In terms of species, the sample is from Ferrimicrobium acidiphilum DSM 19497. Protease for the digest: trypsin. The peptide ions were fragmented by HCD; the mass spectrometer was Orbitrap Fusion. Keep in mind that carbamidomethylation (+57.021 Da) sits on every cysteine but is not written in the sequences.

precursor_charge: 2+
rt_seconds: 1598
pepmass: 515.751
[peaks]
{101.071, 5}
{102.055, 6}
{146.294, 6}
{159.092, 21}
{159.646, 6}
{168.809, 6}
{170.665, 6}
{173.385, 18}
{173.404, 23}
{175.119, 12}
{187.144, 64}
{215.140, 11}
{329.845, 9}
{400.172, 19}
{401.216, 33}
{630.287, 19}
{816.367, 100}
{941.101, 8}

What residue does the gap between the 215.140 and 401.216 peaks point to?
The gap is 186.076, which matches tryptophan (W), residue mass 186.079.

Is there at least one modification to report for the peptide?
No, there is none to report.

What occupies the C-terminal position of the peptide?
Arginine, symbol R.

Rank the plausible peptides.
TIWNDPER
Estimated probability: 0.99

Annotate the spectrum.
m/z 102.055: imm(E)
m/z 159.092: imm(W)
m/z 175.119: y1
m/z 187.144: a2
m/z 215.140: b2
m/z 400.172: y6-NH3++
m/z 401.216: b3
m/z 630.287: b5
m/z 816.367: y6